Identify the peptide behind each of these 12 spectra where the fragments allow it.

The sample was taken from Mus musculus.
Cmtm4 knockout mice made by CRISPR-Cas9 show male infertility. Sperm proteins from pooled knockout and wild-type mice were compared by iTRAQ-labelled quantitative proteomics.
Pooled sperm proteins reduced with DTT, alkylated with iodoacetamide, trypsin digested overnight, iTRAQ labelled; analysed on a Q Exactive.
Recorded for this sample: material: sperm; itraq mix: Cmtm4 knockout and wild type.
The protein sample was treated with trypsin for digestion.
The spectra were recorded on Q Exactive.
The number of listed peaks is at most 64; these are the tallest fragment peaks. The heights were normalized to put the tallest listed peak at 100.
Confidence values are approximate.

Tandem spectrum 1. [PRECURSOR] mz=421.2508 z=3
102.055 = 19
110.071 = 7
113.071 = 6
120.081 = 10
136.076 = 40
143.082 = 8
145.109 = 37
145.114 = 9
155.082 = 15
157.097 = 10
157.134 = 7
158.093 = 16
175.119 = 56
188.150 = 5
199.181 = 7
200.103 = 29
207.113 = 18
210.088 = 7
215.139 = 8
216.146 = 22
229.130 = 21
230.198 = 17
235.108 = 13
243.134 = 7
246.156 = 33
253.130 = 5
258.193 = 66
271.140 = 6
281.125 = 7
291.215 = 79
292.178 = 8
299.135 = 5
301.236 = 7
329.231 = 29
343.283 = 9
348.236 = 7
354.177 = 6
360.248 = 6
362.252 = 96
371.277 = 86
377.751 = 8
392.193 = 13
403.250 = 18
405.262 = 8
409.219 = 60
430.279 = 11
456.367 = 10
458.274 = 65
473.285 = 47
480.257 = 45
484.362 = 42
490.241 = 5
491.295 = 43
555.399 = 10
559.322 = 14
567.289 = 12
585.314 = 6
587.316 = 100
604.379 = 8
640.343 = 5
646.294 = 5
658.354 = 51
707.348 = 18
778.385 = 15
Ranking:
* [iTRAQ4plex]-LIIAGT[Dehydrated]SAYAR [fairly confident]
Monoisotopic mass: 1260.7312 Da; Source protein: Serine hydroxymethyltransferase, mitochondrial (Shmt2, Q9CZN7); Position in protein: 220-230; Species: Mus musculus
Marked peaks:
136.076 Y immonium
145.109 tag ion
158.093 y1-NH3
175.119 y1
229.130 y2-NH3
230.198 a1
246.156 y2
258.193 b1
299.135 int AGT[Dehydrated]S
343.283 a2
354.177 y7++
371.277 b2
392.193 y3-NH3
409.219 y3
456.367 a3
480.257 y4
484.362 b3
555.399 b4
567.289 y5
707.348 y7
778.385 y8

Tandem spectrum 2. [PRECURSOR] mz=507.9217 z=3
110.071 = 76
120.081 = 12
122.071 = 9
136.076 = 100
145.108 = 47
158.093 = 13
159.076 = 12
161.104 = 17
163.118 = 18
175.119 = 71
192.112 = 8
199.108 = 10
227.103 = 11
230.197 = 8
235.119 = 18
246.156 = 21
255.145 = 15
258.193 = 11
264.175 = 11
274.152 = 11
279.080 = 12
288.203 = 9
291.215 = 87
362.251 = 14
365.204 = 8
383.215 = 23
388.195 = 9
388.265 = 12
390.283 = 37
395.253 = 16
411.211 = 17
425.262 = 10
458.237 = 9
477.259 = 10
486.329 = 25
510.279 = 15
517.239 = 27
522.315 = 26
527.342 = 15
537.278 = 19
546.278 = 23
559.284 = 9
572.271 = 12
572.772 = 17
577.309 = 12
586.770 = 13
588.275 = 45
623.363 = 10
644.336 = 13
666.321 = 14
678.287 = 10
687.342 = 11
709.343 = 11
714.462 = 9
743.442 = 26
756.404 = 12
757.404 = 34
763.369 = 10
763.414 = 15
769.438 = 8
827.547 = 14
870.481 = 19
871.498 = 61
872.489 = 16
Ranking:
* [iTRAQ4plex]-ENEAVAPEFTNR picked at isotope +1 [confident]
Monoisotopic mass: 1519.7389 Da; Source protein: Large ribosomal subunit protein uL18m (Mrpl18, Q9CQL5); Position in protein: 40-51; Species: Mus musculus
Marked peaks:
120.081 F immonium
145.108 tag ion
158.093 y1-NH3
175.119 y1
246.156 a1
274.152 b1
388.195 b2
458.237 y8-H2O++
517.239 b3
537.278 y4
588.275 b4
666.321 y5
687.342 b5
763.369 y6

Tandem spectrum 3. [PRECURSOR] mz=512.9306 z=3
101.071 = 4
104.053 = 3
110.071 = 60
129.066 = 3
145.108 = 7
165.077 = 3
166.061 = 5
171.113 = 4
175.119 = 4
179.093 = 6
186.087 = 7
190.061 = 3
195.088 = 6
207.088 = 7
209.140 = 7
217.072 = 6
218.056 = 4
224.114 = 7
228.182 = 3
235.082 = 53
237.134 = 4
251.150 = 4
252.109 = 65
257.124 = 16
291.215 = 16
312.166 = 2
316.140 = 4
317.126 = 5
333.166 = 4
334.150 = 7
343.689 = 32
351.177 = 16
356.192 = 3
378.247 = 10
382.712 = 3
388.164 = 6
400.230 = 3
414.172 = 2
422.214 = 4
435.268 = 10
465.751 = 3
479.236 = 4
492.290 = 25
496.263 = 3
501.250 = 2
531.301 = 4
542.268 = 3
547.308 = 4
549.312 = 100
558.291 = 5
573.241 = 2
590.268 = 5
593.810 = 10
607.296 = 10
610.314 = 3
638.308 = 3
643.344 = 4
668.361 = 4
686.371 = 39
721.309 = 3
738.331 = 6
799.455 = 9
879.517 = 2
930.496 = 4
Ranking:
* NHVAGQMLHGGGSK[iTRAQ4plex] [confident]
Monoisotopic mass: 1535.7749 Da; Source protein: Carnitine O-acetyltransferase (Crat, P47934); Position in protein: 302-315; Species: Mus musculus
Marked peaks:
101.071 Q immonium
104.053 M immonium
110.071 H immonium
129.066 int AG
145.108 tag ion
171.113 int VA
186.087 int GQ
195.088 int HG
209.140 int HV-CO
224.114 a2
235.082 b2-NH3
237.134 int HV
251.150 int LH
252.109 b2
257.124 int AGQ
291.215 y1
317.126 int GQM
333.166 b3-H2O
334.150 b3-NH3
343.689 y6++
351.177 b3
356.192 int VAGQ
378.247 y2
388.164 int AGQM
400.230 y7++
422.214 b4
435.268 y3
465.751 y8++
479.236 b5
492.290 y4
531.301 y5-H2O
549.312 y5
558.291 y10++
590.268 b6-NH3
593.810 y11++
607.296 b6
643.344 y12++
668.361 y6-H2O
686.371 y6
721.309 b7-NH3
738.331 b7
799.455 y7
930.496 y8

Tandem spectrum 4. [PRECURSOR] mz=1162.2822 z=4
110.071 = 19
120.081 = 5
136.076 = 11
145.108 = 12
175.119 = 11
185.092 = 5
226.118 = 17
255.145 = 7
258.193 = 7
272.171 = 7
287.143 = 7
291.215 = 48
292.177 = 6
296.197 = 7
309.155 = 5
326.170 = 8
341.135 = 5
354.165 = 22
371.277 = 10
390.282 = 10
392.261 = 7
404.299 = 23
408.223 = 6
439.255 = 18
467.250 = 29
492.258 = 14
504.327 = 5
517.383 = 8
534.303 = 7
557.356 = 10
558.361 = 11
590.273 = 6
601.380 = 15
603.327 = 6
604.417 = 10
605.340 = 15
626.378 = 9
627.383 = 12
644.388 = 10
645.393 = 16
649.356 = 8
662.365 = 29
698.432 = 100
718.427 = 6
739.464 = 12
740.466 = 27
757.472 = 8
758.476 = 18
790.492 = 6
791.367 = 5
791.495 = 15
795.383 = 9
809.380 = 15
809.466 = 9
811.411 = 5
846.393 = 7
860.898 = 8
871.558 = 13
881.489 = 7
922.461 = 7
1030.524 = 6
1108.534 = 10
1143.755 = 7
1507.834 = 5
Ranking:
* [iTRAQ4plex]-FAESTEISELSHNFVMVNLEDEEEPRDEDFSPDGGYIPR picked at isotope +2 [leaning]
* [iTRAQ4plex]-FAESTEISELSHNFVMVN[Deamidated]LEDEEEPRDEDFSPDGGYIPR picked at isotope +1 [doubtful]
Source protein: Thioredoxin domain-containing protein 12 (Txndc12, Q9CQU0); Position in protein: 74-112; Species: Mus musculus
Marked peaks, assuming the first:
110.071 H immonium
120.081 F immonium
136.076 Y immonium
145.108 tag ion
175.119 y1
255.145 y2-NH3
272.171 y2
292.177 b1
492.258 b3
605.340 y5
662.365 y6
791.367 b6-H2O
795.383 b13++
809.380 b6
860.898 y15++
922.461 b7
1108.534 y10

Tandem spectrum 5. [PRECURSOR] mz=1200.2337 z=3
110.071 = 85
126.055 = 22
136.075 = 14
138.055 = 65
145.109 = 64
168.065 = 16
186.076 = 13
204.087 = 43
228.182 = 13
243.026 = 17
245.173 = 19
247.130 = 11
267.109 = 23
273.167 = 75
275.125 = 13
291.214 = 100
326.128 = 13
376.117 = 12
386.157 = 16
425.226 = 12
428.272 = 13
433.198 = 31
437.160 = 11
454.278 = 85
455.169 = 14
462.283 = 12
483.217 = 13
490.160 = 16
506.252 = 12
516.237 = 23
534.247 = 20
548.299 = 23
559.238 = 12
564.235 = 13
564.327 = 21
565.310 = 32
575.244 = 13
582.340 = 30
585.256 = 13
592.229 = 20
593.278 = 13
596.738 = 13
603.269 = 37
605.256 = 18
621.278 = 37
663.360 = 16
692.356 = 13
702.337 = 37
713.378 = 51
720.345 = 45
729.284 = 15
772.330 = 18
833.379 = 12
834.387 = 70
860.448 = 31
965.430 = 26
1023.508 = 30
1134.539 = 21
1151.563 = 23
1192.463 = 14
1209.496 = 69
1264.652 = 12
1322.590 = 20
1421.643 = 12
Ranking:
* [iTRAQ4plex]-QC[Carbamidomethyl]TSVNMEDLVIAHHEMGHIQYFMQYK[iTRAQ4plex] picked at isotope +1 [confident]
Monoisotopic mass: 3596.6917 Da; Source protein: Angiotensin-converting enzyme (Ace, P09470); Position in protein: 979-1005; Species: Mus musculus
Marked peaks:
110.071 H immonium
136.075 Y immonium
145.109 tag ion
245.173 a1
247.130 int HH-CO
267.109 int HE
273.167 b1
275.125 int HH
291.214 y1
326.128 int MGH
376.117 int MED
433.198 b2
454.278 y2
455.169 int HEMG
490.160 int NMED
506.252 a3
516.237 b3-H2O
534.247 b3
564.327 y3-H2O
565.310 y3-NH3
582.340 y3
603.269 b4-H2O
621.278 b4
692.356 a5
702.337 b5-H2O
713.378 y4
720.345 b5
834.387 b6
860.448 y5
965.430 b7
1023.508 y6
1134.539 y7-NH3
1151.563 y7
1192.463 b9-NH3
1209.496 b9
1264.652 y8
1322.590 b10
1421.643 b11

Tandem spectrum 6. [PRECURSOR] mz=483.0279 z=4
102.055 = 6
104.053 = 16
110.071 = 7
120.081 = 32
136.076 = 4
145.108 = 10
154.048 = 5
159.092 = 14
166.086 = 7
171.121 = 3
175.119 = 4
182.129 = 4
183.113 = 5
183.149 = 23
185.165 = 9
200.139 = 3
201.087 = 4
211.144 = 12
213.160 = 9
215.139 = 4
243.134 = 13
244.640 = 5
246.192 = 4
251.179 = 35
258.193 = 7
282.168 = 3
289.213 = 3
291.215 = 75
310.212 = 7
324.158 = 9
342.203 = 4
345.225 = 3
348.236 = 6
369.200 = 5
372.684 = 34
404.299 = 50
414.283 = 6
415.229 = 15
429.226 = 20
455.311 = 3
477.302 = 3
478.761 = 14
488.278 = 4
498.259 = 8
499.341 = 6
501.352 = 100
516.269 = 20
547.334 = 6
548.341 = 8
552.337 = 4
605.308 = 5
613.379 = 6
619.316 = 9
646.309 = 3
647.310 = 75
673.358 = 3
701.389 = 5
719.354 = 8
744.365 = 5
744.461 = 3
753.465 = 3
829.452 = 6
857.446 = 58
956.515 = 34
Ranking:
* [iTRAQ4plex]-HSFMPIVLEMVPLK[iTRAQ4plex] [confident]
Monoisotopic mass: 1928.0871 Da
Marked peaks:
102.055 E immonium
104.053 M immonium
110.071 H immonium
120.081 F immonium
145.108 tag ion
183.149 int PI-CO
185.165 int IV-CO
211.144 int PI
213.160 int IV
215.139 int LE-CO
243.134 int LE
251.179 y3++
282.168 b1
291.215 y1
310.212 int PIV
324.158 b4++
342.203 int VLE
369.200 b2
372.684 b5++
404.299 y2
429.226 b6++
478.761 b7++
488.278 a3
498.259 b3-H2O
501.352 y3
516.269 b3
552.337 int PIVLE
619.316 a4
647.310 b4
744.365 b5
829.452 a6
857.446 b6
956.515 b7

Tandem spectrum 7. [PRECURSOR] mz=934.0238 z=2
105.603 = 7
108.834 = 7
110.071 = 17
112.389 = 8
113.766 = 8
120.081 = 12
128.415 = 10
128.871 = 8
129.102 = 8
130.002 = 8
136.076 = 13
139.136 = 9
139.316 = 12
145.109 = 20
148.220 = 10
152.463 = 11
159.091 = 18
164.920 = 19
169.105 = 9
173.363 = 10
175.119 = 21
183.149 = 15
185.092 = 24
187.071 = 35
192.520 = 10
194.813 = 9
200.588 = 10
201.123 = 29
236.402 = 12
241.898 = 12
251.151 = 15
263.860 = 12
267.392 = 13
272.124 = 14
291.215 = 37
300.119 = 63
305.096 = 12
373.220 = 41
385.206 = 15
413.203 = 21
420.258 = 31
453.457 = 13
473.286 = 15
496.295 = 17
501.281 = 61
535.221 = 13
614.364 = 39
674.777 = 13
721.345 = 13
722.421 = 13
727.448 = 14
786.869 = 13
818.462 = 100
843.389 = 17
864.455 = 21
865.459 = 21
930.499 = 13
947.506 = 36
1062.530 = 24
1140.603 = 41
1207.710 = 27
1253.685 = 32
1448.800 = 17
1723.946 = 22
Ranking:
* [iTRAQ4plex]-LDQLIYIPLPDEK[iTRAQ4plex] + a sodium ion in place of a proton (+21.982 Da) (site open) [fairly confident]
Source protein: Transitional endoplasmic reticulum ATPase (Vcp, Q01853); Position in protein: 639-651; Species: Mus musculus
Marked peaks:
136.076 Y immonium
145.109 tag ion
291.215 y1
373.220 b2
420.258 y2
473.286 a3
501.281 b3
614.364 b4
727.448 b5
864.455 y6
865.459 y6 M+1
1140.603 y8
1253.685 y9

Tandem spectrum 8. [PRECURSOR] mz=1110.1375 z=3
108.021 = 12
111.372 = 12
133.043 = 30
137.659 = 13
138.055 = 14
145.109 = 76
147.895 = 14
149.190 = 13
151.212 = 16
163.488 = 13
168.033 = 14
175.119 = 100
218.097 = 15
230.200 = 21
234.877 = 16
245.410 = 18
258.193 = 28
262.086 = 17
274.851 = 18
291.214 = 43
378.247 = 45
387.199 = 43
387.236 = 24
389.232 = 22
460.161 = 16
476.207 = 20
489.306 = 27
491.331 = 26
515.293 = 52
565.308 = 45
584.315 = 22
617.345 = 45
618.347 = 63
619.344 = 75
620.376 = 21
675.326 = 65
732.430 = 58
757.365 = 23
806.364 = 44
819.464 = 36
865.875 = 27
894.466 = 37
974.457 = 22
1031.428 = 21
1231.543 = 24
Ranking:
* [iTRAQ4plex]-LEQC[Carbamidomethyl]MVC[Carbamidomethyl]TVC[Carbamidomethyl]GDC[Carbamidomethyl]TGYGASC[Carbamidomethyl]VSSGRPDR picked at isotope +2 [fairly confident]
Monoisotopic mass: 3325.3834 Da; Source protein: E3 ubiquitin-protein ligase MYCBP2 (Mycbp2, Q7TPH6); Position in protein: 763-790; Species: Mus musculus
Marked peaks:
133.043 C(cam) immonium
145.109 tag ion
175.119 y1
230.200 a1
258.193 b1
387.199 y3
387.236 b2
515.293 b3
675.326 b4
757.365 y7-NH3
806.364 b5
1231.543 y12-NH3

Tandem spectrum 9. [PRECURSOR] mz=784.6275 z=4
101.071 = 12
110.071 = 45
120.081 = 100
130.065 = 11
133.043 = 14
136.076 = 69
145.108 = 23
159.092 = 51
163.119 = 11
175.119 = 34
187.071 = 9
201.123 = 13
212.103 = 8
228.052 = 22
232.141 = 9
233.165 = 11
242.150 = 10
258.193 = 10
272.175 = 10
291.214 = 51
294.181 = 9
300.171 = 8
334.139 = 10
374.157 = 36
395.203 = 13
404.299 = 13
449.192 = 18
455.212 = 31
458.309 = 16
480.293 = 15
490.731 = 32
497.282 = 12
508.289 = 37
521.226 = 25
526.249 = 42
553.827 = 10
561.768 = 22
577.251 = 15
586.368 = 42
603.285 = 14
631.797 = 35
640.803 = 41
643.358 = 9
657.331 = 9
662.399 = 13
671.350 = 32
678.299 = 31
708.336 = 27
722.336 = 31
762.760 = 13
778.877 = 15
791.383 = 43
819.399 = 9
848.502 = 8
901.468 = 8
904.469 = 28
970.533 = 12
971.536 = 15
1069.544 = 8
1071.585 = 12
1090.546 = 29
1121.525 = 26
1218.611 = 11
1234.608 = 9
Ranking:
* [iTRAQ4plex]-N[Deamidated]GATPAHDAAATGYLSC[Carbamidomethyl]LQWLLTQGGC[Carbamidomethyl]R picked at isotope +1 [fairly confident]
Monoisotopic mass: 3133.4831 Da; Source protein: Espin (Espn, Q9ET47); Position in protein: 69-96; Species: Mus musculus
Marked peaks:
101.071 Q immonium
110.071 H immonium
133.043 C(cam) immonium
136.076 Y immonium
145.108 tag ion
159.092 W immonium
175.119 y1
187.071 int DA
201.123 int LS
232.141 a1
242.150 int LQ
272.175 int WL-CO
300.171 int WL
449.192 y4
455.212 b8++
490.731 b9++
526.249 b10++
561.768 b11++
577.251 y5
603.285 b12-H2O++
631.797 b13-H2O++
640.803 b13++
657.331 b6
678.299 y6
722.336 b14++
778.877 b15++
791.383 y7
904.469 y8
1090.546 y9
1218.611 y10

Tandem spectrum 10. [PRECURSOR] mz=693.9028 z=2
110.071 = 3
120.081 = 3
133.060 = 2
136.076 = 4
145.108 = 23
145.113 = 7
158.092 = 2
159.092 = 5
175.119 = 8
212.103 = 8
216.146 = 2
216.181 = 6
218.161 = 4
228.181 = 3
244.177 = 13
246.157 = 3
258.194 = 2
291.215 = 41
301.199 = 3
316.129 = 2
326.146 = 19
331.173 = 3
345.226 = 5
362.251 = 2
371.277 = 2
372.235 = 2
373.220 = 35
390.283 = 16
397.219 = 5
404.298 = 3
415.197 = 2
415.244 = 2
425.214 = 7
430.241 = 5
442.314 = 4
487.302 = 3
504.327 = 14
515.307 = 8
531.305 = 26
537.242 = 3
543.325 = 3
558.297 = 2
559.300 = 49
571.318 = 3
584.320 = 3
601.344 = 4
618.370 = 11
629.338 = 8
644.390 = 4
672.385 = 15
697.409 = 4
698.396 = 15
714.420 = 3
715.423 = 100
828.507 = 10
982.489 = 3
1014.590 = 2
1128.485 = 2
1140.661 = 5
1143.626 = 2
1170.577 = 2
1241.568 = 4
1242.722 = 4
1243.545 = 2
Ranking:
* [iTRAQ4plex]-VEWIPNNVK[iTRAQ4plex] [confident]
Monoisotopic mass: 1385.7911 Da
Marked peaks:
145.108 tag ion
159.092 W immonium
212.103 int PN
216.181 a1
244.177 b1
291.215 y1
316.129 int EW
326.146 int PNN
345.226 a2
373.220 b2
390.283 y2
425.214 int PNNV
487.302 y3-NH3
504.327 y3
531.305 a3
559.300 b3
601.344 y4-NH3
618.370 y4
644.390 a4
672.385 b4
698.396 y5-NH3
715.423 y5
828.507 y6
1014.590 y7
1143.626 y8

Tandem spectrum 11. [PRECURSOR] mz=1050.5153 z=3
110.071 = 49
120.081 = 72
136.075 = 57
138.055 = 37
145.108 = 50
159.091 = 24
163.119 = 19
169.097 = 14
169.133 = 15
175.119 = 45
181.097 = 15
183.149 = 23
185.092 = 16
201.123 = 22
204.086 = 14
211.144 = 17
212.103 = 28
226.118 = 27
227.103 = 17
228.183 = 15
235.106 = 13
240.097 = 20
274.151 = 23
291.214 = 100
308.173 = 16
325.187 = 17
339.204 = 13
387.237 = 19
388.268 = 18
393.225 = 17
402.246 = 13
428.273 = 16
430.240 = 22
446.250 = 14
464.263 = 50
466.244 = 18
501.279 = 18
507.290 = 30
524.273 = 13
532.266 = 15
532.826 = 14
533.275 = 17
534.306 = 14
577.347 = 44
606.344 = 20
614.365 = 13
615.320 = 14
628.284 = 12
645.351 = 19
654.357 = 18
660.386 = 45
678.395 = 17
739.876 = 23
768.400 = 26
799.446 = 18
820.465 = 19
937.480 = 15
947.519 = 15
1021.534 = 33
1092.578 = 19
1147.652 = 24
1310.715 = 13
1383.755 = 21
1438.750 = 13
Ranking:
* [iTRAQ4plex]-FTAITIDDVC[Carbamidomethyl]FSLNN[Deamidated]NSPNINFSEK[iTRAQ4plex] [doubtful]
* [iTRAQ4plex]-FTAITIDDVC[Carbamidomethyl]FSLN[Deamidated]NNSPNINFSEK[iTRAQ4plex] [doubtful]
* [iTRAQ4plex]-FTAITIDDVC[Carbamidomethyl]FSLNNN[Deamidated]SPNINFSEK[iTRAQ4plex] [doubtful]
Source protein: Tektin-1 (Tekt1, Q9DAJ2); Position in protein: 179-203; Species: Mus musculus
Marked peaks, assuming the first:
120.081 F immonium
145.108 tag ion
291.214 y1
325.187 int PNI
393.225 b2
402.246 y2-H2O
446.250 b3-H2O
464.263 b3
507.290 y3
577.347 b4
654.357 y4
660.386 b5-H2O
678.395 b5
768.400 y5
1021.534 b8
1092.578 y8

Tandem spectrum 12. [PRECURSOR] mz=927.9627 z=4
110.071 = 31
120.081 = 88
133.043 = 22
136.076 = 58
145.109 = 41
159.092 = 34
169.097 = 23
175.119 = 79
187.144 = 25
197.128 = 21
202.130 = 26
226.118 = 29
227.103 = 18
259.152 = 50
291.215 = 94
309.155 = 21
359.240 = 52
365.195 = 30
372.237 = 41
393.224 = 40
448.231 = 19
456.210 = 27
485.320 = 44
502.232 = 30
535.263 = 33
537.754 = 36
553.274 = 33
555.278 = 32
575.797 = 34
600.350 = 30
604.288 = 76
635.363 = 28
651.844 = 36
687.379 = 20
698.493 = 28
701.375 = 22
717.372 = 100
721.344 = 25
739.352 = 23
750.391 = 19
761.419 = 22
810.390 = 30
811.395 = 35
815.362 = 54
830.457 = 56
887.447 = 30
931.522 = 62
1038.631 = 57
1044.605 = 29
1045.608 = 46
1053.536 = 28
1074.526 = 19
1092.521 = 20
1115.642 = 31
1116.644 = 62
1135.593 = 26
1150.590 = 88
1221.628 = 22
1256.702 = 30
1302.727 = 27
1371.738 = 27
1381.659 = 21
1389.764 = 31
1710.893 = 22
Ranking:
* [iTRAQ4plex]-C[Carbamidomethyl]LGELIC[Carbamidomethyl]TLNAANVPAGTEVVC[Carbamidomethyl]APPTAYIDFAR picked at isotope +1 [leaning]
* [iTRAQ4plex]-C[Carbamidomethyl]LGELIC[Carbamidomethyl]TLN[Deamidated]AANVPAGTEVVC[Carbamidomethyl]APPTAYIDFAR [doubtful]
* [iTRAQ4plex]-C[Carbamidomethyl]LGELIC[Carbamidomethyl]TLNAAN[Deamidated]VPAGTEVVC[Carbamidomethyl]APPTAYIDFAR [doubtful]
Source protein: Triosephosphate isomerase (Tpi1, P17751); Position in protein: 21-53; Species: Mus musculus
Marked peaks, assuming the first:
120.081 F immonium
133.043 C(cam) immonium
136.076 Y immonium
145.109 tag ion
175.119 y1
226.118 int PAG
393.224 y3
456.210 int PAGTE
555.278 int PAGTEV
575.797 y10++
604.288 b4
717.372 b5
830.457 b6
1053.536 y9
1150.590 y10
1221.628 y11
1381.659 y12